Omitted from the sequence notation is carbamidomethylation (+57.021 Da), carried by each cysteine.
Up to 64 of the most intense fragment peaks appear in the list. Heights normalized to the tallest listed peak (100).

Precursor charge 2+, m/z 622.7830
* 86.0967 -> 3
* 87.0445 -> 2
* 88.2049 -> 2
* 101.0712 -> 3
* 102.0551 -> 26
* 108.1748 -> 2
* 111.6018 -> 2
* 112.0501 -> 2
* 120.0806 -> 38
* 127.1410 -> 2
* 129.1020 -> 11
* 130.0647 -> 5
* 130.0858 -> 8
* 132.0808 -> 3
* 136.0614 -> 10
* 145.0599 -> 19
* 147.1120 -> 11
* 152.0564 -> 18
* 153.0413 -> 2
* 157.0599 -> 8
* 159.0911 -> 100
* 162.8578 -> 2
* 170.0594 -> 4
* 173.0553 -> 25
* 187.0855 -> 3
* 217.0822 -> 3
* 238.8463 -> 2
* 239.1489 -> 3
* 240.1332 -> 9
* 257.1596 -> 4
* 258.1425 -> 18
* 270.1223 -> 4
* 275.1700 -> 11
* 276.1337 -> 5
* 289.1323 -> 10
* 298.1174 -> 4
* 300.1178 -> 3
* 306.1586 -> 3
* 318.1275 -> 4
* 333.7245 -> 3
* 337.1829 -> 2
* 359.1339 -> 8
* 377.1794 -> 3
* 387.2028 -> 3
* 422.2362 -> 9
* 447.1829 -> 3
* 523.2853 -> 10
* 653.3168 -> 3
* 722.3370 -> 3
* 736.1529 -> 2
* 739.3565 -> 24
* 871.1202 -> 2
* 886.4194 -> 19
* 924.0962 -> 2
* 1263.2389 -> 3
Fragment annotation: 147.1120 is y1 +K, 275.1700 is y2 +Q, 422.2362 is y3 +F, 523.2853 is y4 +T, 739.3565 is y6 +SE, 886.4194 is y7 +F, 173.0553 is b1 +[+43.0058]-E, 359.1339 is b2 +W, 129.1020 is y1-H2O, 130.0858 is y1-NH3, 257.1596 is y2-H2O, 258.1425 is y2-NH3, 722.3370 is y6-NH3, 145.0599 is a1, 217.0822 is internal SE, 276.1337 is internal FQ, 300.1178 is internal SET-H2O, 318.1275 is internal SET, 377.1794 is internal TFQ, 101.0712 is Imm-Q, 102.0551 is Imm-E, 120.0806 is Imm-F, 159.0911 is Imm-W
Putative peptide: [+43.0058]-EWFSETFQK [high]
Modifications: carbamylation on the N-terminus
Elemental formula: C58H77N13O18
Theoretical neutral mass: 1243.5510 Da
Mass error: +0.4 ppm
Bonds covered: 7 of 8
Protein match: Apolipoprotein C-I (APOC1, P02654)
Protein positions: 66-74
Precursor neutral mass: 1243.551 Da
Order not fixed by the main ion series: S4-E5

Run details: The sample derives from Homo sapiens. The sample: material: lung tissue; clinical group: adjacent non-tumor lung; method: label-free LC-MS/MS, Q Exactive, basic reversed-phase fractionation; fraction: bRPLC fraction 05. Digestion: trypsin. Precursors were fragmented using HCD.